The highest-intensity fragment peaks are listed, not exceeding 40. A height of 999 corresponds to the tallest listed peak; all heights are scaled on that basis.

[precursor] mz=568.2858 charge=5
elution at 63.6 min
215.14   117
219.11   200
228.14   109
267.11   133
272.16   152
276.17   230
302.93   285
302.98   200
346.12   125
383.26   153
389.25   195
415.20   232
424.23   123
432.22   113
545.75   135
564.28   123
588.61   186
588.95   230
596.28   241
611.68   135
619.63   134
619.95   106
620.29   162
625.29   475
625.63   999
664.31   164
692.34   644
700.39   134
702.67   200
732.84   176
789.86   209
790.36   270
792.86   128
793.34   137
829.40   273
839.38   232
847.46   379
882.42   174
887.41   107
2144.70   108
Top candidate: FKLITEDVQGKNC[+57.0215]LTNFHGMDLTR
Confidence in the match: strong, 90%
Close rivals: none found
Formula: C123H197N35O38S2 | Error: -2.6 ppm | Bonds covered: 11 of 23 | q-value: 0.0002 | Taxon: Homo sapiens | Neutral mass: 2836.393 Da
Explained peaks: y6 (692.34), y7 (829.40), y7^2+ (415.20), y9^2+ (545.75), y10^2+ (596.28), y12^2+ (732.84), y13^2+ (789.86), y15^2+ (882.42), y15^3+ (588.61), y17^3+ (664.31), y18^3+ (702.67), b2 (276.17), b3 (389.25), b7 (847.46), b7^2+ (424.23), int. IT (215.14), int. VQ (228.14), int. TED (346.12), y15^3+ isotope (588.95), y13^2+ isotope (790.36)

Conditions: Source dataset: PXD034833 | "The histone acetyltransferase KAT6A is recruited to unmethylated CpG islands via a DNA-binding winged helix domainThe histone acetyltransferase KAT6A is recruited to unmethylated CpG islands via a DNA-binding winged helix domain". The biological source of the sample is Homo sapiens. Enzymatic digestion was performed using trypsin. The measurements used Q Exactive HF as the mass spectrometer and HCD for fragmentation.